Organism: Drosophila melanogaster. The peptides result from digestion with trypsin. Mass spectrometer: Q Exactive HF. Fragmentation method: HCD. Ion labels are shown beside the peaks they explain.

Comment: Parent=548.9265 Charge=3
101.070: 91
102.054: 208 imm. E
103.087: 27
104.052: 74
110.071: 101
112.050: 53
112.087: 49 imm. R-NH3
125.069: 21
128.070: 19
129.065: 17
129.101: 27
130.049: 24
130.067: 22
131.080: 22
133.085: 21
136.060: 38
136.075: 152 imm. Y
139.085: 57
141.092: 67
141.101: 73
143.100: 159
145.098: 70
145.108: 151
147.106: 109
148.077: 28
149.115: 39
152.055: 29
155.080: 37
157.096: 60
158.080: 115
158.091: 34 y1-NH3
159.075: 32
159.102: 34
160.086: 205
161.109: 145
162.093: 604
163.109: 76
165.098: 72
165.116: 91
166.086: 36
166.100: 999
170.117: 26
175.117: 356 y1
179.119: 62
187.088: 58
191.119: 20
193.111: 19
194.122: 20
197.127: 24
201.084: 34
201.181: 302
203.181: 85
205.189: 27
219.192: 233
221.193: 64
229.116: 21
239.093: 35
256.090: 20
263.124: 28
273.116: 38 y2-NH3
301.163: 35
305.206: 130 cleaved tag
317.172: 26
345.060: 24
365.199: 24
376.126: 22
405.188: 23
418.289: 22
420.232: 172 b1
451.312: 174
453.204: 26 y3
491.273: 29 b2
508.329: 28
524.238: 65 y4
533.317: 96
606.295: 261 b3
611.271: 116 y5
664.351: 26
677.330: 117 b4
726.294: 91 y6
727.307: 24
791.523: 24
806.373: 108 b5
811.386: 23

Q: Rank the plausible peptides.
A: (itraq8)-DADAELDSAYDR
Conf.: very high

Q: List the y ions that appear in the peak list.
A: y1, y3, y4, y5 and y6.

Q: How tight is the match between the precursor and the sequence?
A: Calculated m/z 548.9267 implies an error of -0.3 ppm.

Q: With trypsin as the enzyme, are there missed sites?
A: No missed sites.

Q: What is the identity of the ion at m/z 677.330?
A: m/z 677.330 is labelled b4, which refers to the first 4 residues (DADA), charge 1+.